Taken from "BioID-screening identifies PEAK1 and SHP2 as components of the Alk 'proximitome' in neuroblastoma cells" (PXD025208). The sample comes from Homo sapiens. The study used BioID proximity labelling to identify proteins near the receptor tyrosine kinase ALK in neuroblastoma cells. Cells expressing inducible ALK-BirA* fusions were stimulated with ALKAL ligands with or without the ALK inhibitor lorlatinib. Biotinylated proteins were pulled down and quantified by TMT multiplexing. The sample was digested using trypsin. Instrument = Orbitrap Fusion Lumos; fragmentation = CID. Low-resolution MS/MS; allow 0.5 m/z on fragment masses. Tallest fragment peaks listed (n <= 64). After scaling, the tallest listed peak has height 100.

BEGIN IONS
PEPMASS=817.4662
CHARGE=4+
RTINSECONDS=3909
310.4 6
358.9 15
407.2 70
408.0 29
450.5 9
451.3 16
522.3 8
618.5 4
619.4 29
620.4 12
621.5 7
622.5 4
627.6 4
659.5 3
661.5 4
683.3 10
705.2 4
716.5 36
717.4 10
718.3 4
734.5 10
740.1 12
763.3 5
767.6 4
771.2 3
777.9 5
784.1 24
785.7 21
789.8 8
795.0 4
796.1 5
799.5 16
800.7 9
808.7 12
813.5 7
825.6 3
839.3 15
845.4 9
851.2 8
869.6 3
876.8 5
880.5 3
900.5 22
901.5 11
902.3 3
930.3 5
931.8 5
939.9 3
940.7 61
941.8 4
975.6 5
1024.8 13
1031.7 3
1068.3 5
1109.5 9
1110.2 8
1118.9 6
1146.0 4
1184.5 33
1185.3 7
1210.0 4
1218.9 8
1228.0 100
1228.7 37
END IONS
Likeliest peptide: (+304.21)-LK(+304.21)SPVLSNTTTEPASTMSPPPAK(+304.21)
Confidence: 99%
Also possible: none
Modified residues: a TMTpro tag on the N-terminus, a TMTpro tag on K2 and a TMTpro tag on K23
Elemental formula: C126[13C]21H247N29[15N]6O44S
Monoisotopic mass: 3265.8414 Da
Mass error: -1.7 ppm
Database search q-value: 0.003
Taxon: Homo sapiens
Annotation:
  358.9 y4²⁺
  407.2 y5²⁺
  451.3 y1
  522.3 y2
  619.4 y3
  620.4 y3 13C
  716.5 y4
  717.4 y4 13C
  813.5 y5
  825.6 b10²⁺
  900.5 y6
  901.5 y6 13C
  940.7 b12²⁺
  1024.8 b14²⁺
  1031.7 y7
  1118.9 b16²⁺
  1184.5 b17²⁺
  1228.0 b18²⁺
  1228.7 b6-H2O